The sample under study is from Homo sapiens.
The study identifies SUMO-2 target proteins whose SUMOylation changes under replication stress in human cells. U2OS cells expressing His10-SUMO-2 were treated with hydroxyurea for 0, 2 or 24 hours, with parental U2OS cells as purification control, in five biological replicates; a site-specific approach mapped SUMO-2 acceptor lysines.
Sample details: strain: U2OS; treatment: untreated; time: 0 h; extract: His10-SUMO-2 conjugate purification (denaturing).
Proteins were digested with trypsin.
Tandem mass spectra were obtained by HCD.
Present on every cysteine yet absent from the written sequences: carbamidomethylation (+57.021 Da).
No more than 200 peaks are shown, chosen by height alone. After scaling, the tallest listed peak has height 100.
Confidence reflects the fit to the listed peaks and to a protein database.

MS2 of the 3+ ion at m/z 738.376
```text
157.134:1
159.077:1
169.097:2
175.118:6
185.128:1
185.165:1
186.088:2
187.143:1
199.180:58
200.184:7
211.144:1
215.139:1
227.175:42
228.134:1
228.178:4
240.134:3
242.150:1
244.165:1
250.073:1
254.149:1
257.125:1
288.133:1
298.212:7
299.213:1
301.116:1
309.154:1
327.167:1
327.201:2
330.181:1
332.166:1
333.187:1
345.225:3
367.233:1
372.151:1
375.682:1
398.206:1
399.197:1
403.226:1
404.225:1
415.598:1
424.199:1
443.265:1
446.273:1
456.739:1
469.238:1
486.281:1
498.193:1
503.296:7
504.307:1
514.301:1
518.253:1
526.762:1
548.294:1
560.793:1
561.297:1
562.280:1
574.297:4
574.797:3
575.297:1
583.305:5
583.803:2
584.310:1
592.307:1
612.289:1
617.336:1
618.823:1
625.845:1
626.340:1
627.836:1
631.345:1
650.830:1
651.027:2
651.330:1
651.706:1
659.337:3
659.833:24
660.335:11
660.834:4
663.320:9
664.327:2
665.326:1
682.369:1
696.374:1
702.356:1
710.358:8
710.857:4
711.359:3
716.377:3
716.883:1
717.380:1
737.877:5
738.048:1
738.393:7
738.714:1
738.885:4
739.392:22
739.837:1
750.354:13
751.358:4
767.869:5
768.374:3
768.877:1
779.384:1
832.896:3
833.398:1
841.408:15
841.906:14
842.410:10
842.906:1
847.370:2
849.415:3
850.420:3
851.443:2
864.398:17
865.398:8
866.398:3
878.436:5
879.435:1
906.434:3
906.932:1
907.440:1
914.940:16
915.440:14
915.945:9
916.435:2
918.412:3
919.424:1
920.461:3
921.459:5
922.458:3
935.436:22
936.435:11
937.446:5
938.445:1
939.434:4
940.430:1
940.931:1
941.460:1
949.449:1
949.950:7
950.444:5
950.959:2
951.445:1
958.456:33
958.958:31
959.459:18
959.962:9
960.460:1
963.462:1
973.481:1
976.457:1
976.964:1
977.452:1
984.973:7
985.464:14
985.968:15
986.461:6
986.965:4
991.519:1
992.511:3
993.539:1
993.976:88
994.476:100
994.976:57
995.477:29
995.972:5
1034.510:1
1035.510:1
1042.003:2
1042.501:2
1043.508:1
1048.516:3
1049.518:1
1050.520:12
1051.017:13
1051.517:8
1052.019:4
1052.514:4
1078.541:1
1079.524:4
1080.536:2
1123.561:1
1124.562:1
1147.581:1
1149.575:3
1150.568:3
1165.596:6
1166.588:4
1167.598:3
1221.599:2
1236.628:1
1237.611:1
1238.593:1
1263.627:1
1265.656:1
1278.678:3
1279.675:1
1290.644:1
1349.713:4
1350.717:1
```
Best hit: LLASFFDRNTLANSCGTGIR
Match confidence: confident, 99%
Modifications: only the fixed ones | Calculated monoisotopic mass: 2212.1059 Da | Explained intensity: 79% | From protein: Nucleus accumbens-associated protein 1 (NACC1, Q96RE7) | Location: 402-421 | Observed mass: 2212.106 Da | Order not shown by the fragments: R8-N9
Explained peaks:
175.118 → y(1) +R
345.225 → y(3) +GI
446.273 → y(4) +T
503.296 → y(5) +G
663.320 → y(6) +C
332.166 → y(6)^2
750.354 → y(7) +S
375.682 → y(7)^2
864.398 → y(8) +N
935.436 → y(9) +A
1048.516 → y(10) +L
1149.575 → y(11) +T
710.358 → y(13)^2 +RN
767.869 → y(14)^2 +D
841.408 → y(15)^2 +F
914.940 → y(16)^2 +F
958.456 → y(17)^2 +S
993.976 → y(18)^2 +A
1050.520 → y(19)^2 +L
227.175 → b(2) +LL
298.212 → b(3) +A
1165.596 → b(10)
583.305 → b(10)^2
1278.678 → b(11) +L
1349.713 → b(12) +A
963.462 → b(18)^2
847.370 → y(8)-NH3
918.412 → y(9)-NH3
832.896 → y(15)-NH3^2
906.434 → y(16)-NH3^2
949.449 → y(17)-H2O^2
949.950 → y(17)-NH3^2
984.973 → y(18)-H2O^2
985.464 → y(18)-NH3^2
1042.003 → y(19)-NH3^2
367.233 → b(4)-H2O
514.301 → b(5)-H2O
1147.581 → b(10)-H2O
574.297 → b(10)-H2O^2
199.180 → a(2)
157.134 → int. LA-CO
159.077 → int. AS
185.128 → int. LA
186.088 → int. AN
187.143 → int. TL-CO
215.139 → int. TL
200.184 → a(2) isotope
228.178 → b(2) isotope
299.213 → b(3) isotope
574.797 → b(10)-H2O^2 isotope
575.297 → b(10)-H2O^2 2nd isotope
583.803 → b(10)^2 isotope
584.310 → b(10)^2 2nd isotope
664.327 → y(6) isotope
665.326 → y(6) 2nd isotope
710.857 → y(13)^2 isotope
711.359 → y(13)^2 2nd isotope
751.358 → y(7) isotope
768.374 → y(14)^2 isotope
768.877 → y(14)^2 2nd isotope
833.398 → y(15)-NH3^2 isotope
841.906 → y(15)^2 isotope
842.410 → y(15)^2 2nd isotope
842.906 → y(15)^2 3rd isotope
865.398 → y(8) isotope
866.398 → y(8) 2nd isotope
906.932 → y(16)-NH3^2 isotope
907.440 → y(16)-NH3^2 2nd isotope
915.440 → y(16)^2 isotope
915.945 → y(16)^2 2nd isotope
936.435 → y(9) isotope
937.446 → y(9) 2nd isotope
938.445 → y(9) 3rd isotope
950.444 → y(17)-NH3^2 isotope
958.958 → y(17)^2 isotope
959.459 → y(17)^2 2nd isotope
959.962 → y(17)^2 3rd isotope
985.968 → y(18)-NH3^2 isotope
986.461 → y(18)-NH3^2 2nd isotope
986.965 → y(18)-NH3^2 3rd isotope
994.476 → y(18)^2 isotope
994.976 → y(18)^2 2nd isotope
995.477 → y(18)^2 3rd isotope
1042.501 → y(19)-NH3^2 isotope
1049.518 → y(10) isotope
1051.017 → y(19)^2 isotope
1051.517 → y(19)^2 2nd isotope
1052.019 → y(19)^2 3rd isotope
1279.675 → b(11) isotope
1350.717 → b(12) isotope